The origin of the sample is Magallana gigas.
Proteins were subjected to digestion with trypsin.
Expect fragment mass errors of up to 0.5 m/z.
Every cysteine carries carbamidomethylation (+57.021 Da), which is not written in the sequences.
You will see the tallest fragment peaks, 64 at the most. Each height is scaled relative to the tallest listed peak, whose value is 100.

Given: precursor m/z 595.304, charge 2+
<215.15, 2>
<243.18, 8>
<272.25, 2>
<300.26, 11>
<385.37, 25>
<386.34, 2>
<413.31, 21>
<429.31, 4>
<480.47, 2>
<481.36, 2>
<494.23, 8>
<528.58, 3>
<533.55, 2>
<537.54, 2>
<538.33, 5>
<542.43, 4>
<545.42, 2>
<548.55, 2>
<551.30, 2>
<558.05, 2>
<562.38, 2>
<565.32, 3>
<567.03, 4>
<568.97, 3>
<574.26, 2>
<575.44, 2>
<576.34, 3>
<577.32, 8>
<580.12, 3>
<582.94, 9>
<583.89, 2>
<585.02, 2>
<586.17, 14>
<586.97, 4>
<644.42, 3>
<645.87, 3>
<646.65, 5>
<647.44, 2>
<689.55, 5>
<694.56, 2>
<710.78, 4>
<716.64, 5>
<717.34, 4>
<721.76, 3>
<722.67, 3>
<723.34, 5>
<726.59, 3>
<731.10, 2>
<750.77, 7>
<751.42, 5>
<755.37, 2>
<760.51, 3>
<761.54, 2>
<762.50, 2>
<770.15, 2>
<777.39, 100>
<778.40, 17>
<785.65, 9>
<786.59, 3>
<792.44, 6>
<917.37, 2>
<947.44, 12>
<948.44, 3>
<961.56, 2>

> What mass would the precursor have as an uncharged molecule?
1188.593 Da; that is (m/z − 1.00728) times 2.

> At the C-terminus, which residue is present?
Arginine, symbol R.

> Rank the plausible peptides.
1. IEGIPDFGWR 98%

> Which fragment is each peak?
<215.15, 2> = a2
<243.18, 8> = b2
<272.25, 2> = unassigned
<300.26, 11> = b3
<385.37, 25> = a4
<386.34, 2> = unassigned
<413.31, 21> = b4
<429.31, 4> = unassigned
<480.47, 2> = unassigned
<481.36, 2> = unassigned
<494.23, 8> = unassigned
<528.58, 3> = unassigned
<533.55, 2> = unassigned
<537.54, 2> = unassigned
<538.33, 5> = unassigned
<542.43, 4> = unassigned
<545.42, 2> = unassigned
<548.55, 2> = unassigned
<551.30, 2> = unassigned
<558.05, 2> = unassigned
<562.38, 2> = unassigned
<565.32, 3> = y4
<567.03, 4> = unassigned
<568.97, 3> = unassigned
<574.26, 2> = unassigned
<575.44, 2> = unassigned
<576.34, 3> = unassigned
<577.32, 8> = unassigned
<580.12, 3> = unassigned
<582.94, 9> = unassigned
<583.89, 2> = unassigned
<585.02, 2> = unassigned
<586.17, 14> = parent-H2O^2+
<586.97, 4> = unassigned
<644.42, 3> = unassigned
<645.87, 3> = unassigned
<646.65, 5> = unassigned
<647.44, 2> = unassigned
<689.55, 5> = unassigned
<694.56, 2> = unassigned
<710.78, 4> = unassigned
<716.64, 5> = unassigned
<717.34, 4> = unassigned
<721.76, 3> = unassigned
<722.67, 3> = unassigned
<723.34, 5> = unassigned
<726.59, 3> = unassigned
<731.10, 2> = unassigned
<750.77, 7> = unassigned
<751.42, 5> = unassigned
<755.37, 2> = unassigned
<760.51, 3> = unassigned
<761.54, 2> = unassigned
<762.50, 2> = unassigned
<770.15, 2> = unassigned
<777.39, 100> = y6
<778.40, 17> = y6 M+1
<785.65, 9> = unassigned
<786.59, 3> = unassigned
<792.44, 6> = unassigned
<917.37, 2> = unassigned
<947.44, 12> = y8
<948.44, 3> = y8 M+1
<961.56, 2> = unassigned

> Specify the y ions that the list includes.
y4, y6 and y8.

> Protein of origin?
Non-lysosomal glucosylceramidase (CGI_10024790, K1R968), residues 645 to 654; it is shared, with other genes numbering 1.